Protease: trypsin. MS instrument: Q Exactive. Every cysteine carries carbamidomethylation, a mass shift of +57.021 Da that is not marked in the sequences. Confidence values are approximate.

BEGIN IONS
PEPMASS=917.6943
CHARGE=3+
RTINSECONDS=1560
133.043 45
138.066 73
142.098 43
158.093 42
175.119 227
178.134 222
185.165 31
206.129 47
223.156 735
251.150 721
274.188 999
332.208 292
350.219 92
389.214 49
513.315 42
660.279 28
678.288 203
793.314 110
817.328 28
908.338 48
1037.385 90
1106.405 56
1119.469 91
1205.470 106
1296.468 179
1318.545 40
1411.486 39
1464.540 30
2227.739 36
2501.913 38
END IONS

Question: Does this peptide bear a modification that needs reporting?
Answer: None.

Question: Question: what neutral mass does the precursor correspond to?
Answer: (m/z − 1.00728) × 3 = 2750.061 Da.

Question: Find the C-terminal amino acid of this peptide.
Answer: Arginine, i.e. R.

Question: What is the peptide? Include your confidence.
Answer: HLVCNGDRDCLDGSDEDDCEDVR, probability 0.99

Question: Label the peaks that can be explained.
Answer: 133.043 C(cam) immonium | 158.093 y1-NH3 | 175.119 y1 | 223.156 a2 | 251.150 b2 | 274.188 y2 | 332.208 b3-H2O | 350.219 b3 | 389.214 y3 | 660.279 y5-H2O | 678.288 y5 | 793.314 y6 | 908.338 y7 | 1037.385 y8 | 1296.468 y11 | 1411.486 y12